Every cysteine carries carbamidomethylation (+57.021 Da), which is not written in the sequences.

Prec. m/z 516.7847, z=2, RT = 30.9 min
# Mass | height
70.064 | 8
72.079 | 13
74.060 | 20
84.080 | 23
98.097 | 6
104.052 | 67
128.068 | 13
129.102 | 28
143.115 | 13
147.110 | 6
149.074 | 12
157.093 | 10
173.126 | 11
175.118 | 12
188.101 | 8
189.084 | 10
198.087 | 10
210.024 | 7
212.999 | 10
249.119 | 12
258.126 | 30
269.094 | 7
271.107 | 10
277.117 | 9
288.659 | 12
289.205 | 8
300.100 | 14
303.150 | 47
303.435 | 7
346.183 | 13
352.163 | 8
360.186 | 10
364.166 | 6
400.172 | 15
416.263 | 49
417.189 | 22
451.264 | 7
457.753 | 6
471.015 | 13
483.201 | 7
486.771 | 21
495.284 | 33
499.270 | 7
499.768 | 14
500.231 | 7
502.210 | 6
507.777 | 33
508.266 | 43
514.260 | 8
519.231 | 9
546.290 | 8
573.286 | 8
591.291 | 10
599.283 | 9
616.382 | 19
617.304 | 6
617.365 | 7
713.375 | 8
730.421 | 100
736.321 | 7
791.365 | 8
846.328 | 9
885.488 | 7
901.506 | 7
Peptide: MK[Carbamyl]NTVQLR (85%)
Calculated monoisotopic mass: 1031.5546 Da
Mass error: +0.2 ppm
Matched intensity: 47%
Cleavages seen: 5 of 7
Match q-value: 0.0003
Protein: Large ribosomal subunit protein uL1 (rpl1P, I3R885)
Species: Haloferax mediterranei
Precursor neutral mass: 1031.555 Da
Order not fixed by the main ion series: T4-V5, Q6-L7
Marked peaks: 730.421 -> y6 | 104.052 -> immonium M | 416.263 -> y3 | 303.150 -> b2 | 508.266 -> precursor-NH3++ | 507.777 -> precursor-H2O++ | 417.189 -> b3 | 74.060 -> immonium T | 616.382 -> y5 | 400.172 -> b3-NH3 | 72.079 -> immonium V | 175.118 -> y1 | 451.264 -> y7++ | 500.231 -> b4-H2O | 901.506 -> y7 | 617.304 -> b5

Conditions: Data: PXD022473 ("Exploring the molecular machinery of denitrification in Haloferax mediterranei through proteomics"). Material from Haloferax mediterranei ATCC 33500 was analysed. The study characterises the membrane proteome of the haloarchaeon Haloferax mediterranei grown anaerobically with nitrate (denitrifying conditions). Membranes were solubilised with Triton X-100 into micelles, which were enriched for denitrification enzymes by two anion-exchange chromatography steps, and the crude extract and eluates were analysed by LC-MS/MS. Conditions of this sample: strain: R-4 (ATCC 33500); material: membrane fraction (detergent micelles); genotype: wild type; treatment: anaerobic with 50 mM nitrate (denitrifying); time: 6 days anaerobic incubation; medium: 20% salt water with 0.5% yeast extract; extract: Triton X-100 solubilised membrane proteins; method: reversed-phase peptide LC, positive ESI QTOF, Auto MS/MS. Proteolytic enzyme: trypsin. Fragmentation was carried out by CID.